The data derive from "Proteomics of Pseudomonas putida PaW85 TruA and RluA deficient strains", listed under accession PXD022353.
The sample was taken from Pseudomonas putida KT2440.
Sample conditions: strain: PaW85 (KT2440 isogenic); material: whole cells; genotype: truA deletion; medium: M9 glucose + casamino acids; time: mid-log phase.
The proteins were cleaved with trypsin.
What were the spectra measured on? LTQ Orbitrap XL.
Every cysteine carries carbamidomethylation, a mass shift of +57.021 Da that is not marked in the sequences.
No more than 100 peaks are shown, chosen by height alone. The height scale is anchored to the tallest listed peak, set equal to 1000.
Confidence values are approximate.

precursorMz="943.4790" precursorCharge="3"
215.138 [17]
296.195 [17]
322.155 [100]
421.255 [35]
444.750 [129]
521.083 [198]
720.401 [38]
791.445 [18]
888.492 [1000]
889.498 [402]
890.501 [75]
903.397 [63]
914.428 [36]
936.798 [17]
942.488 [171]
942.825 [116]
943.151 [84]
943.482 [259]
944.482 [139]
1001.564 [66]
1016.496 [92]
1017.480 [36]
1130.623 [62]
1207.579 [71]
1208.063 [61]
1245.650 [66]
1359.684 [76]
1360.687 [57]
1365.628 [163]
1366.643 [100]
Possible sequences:
  LESQNCGKPLSAALNDEIPAIADVFR	fairly high, 90%
Mods: only the fixed ones | Molecular formula: C122H198N34O41S | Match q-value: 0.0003 | Taxon: Pseudomonas putida | Precursor neutral mass: 2827.415 Da | Residues whose order the peaks leave open: L1-L14, I21-D23, V24-R26
Peak identities:
421.255	y3
720.401	y6
791.445	y7
888.492	y8
444.750	y8++
1001.564	y9
1130.623	y10
1245.650	y11
1359.684	y12
914.428	b17++
215.138	a2
943.482	precursor+++
889.498	y8 isotope
890.501	y8 2nd isotope
1360.687	y12 isotope